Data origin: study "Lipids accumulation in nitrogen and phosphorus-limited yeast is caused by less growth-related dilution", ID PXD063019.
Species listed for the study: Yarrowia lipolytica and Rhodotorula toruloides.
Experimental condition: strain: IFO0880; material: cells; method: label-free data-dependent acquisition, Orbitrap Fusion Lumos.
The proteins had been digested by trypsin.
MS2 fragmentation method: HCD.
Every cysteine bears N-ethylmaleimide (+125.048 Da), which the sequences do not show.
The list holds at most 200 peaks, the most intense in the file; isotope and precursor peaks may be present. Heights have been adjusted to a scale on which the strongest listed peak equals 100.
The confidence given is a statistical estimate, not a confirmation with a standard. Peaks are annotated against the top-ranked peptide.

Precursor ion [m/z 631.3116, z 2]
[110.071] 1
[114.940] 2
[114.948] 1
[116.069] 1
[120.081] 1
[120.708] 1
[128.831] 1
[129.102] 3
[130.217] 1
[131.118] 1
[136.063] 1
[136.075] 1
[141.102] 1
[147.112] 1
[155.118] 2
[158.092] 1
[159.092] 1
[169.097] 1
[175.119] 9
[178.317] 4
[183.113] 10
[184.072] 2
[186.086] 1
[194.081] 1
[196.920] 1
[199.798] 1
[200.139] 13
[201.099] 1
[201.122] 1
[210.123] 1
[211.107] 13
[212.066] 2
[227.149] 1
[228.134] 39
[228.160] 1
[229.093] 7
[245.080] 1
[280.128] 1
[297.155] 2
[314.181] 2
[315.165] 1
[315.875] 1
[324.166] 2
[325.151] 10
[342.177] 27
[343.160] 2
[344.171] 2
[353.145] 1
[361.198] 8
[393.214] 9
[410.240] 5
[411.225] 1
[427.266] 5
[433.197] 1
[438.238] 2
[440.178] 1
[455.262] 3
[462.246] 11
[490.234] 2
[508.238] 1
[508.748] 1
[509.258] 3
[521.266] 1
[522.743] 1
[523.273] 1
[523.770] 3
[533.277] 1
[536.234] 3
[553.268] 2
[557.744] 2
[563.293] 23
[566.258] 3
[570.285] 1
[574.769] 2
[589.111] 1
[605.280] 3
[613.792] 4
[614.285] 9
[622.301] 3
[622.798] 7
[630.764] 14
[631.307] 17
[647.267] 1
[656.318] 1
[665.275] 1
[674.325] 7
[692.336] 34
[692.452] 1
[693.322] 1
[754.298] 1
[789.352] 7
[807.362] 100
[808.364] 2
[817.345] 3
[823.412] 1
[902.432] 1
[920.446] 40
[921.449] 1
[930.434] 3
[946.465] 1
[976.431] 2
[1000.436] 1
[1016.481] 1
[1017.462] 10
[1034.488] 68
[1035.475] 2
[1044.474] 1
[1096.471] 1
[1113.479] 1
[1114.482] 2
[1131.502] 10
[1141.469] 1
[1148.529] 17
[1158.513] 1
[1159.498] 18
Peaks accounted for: 175.12 y1 +R | 361.20 y2 +W | 462.25 y3 +T | 563.29 y4 +T | 692.34 y5 +E | 807.36 y6 +D | 920.45 y7 +L | 1034.49 y8 +N | 1148.53 y9 +N | 574.77 y9 2+ | 228.13 b2 +LN | 342.18 b3 +N | 455.26 b4 +L | 570.29 b5 +D | 158.09 y1-NH3 | 344.17 y2-NH3 | 674.33 y5-H2O | 789.35 y6-H2O | 902.43 y7-H2O | 1016.48 y8-H2O | 1017.46 y8-NH3 | 508.75 y8-H2O 2+ | 1131.50 y9-NH3 | 566.26 y9-NH3 2+ | 210.12 b2-H2O | 211.11 b2-NH3 | 324.17 b3-H2O | 325.15 b3-NH3 | 438.24 b4-NH3 | 200.14 a2 | 314.18 a3 | 427.27 a4 | 622.30 precursor-H2O 2+ | 622.80 precursor-NH3 2+ | 631.31 precursor 2+ | 201.10 NN-CO internal | 229.09 NN internal | 343.16 NLD internal | 159.09 imm. W | 808.36 y6 iso1 | 921.45 y7 iso1
Top hit: LNNLDETTWR (0.99)
Share of listed intensity explained: 76%
Cleavages seen: 9 of 9
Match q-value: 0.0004
Observed mass: 1260.609 Da
Residues whose order the peaks leave open: none